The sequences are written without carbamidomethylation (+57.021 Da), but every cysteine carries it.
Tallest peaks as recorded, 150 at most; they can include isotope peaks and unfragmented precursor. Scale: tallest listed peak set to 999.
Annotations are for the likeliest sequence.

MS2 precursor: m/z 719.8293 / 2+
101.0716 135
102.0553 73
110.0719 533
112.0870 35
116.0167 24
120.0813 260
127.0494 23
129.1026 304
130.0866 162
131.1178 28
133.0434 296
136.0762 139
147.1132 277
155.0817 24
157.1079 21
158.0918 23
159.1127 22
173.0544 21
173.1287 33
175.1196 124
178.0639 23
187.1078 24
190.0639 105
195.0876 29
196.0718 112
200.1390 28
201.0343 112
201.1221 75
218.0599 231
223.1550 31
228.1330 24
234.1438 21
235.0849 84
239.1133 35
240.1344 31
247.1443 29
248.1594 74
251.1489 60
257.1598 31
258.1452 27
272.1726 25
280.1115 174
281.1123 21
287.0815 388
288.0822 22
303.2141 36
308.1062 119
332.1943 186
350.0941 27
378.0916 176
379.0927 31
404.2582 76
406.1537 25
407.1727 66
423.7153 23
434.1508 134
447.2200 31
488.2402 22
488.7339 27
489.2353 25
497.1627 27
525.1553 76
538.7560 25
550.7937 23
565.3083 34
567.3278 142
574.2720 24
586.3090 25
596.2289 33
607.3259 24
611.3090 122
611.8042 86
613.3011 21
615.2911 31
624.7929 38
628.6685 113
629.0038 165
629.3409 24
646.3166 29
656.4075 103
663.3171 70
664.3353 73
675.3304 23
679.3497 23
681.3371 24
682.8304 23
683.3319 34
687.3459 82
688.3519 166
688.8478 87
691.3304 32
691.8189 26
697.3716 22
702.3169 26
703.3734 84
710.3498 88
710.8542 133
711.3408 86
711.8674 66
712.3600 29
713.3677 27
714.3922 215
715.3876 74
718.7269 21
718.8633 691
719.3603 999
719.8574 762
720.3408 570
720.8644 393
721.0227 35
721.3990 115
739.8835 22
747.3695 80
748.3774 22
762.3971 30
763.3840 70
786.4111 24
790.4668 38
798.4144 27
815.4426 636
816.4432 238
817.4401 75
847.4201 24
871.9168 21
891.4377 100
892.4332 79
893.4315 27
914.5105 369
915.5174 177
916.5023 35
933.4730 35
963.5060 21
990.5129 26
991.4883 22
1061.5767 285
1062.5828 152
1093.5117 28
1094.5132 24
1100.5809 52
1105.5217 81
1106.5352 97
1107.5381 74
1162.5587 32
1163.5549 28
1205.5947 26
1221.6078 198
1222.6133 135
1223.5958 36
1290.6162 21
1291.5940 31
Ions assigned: 112.0870: Imm-R-17, 120.0813: Imm-F, 129.1026: y1-18, 130.0866: y1-17, 133.0434: Imm-C(cam), 136.0762: Imm-Y, 147.1132: y1, 190.0639: a2, 218.0599: b2, 303.2141: y2, 350.0941: a3, 378.0916: b3, 379.0927: b3 iso1, 404.2582: y3, 407.1727: internal CFV, 497.1627: a4, 525.1553: b4, 567.3278: y4, 611.3090: y9^2, 691.3304: y10^2, 697.3716: y5-17, 714.3922: y5, 798.4144: y6-17, 815.4426: y6, 816.4432: y6 iso1, 817.4401: y6 iso2, 914.5105: y7, 915.5174: y7 iso1, 1061.5767: y8, 1062.5828: y8 iso1, 1221.6078: y9, 1222.6133: y9 iso1
Potential peptides:
1. GCCFVTFYTRK (90%)
Formula: C64H95N17O17S2; Calculated mass: 1437.6533 Da; Error: -6.4 ppm; Share of listed intensity explained: 34%; Order taken from the database: none

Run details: In terms of species, the sample is from Homo sapiens. The sample: material: cells; extract: HLA class I bound peptides (immunoprecipitation); fraction: SCX fraction 3. Peptide fragmentation: HCD.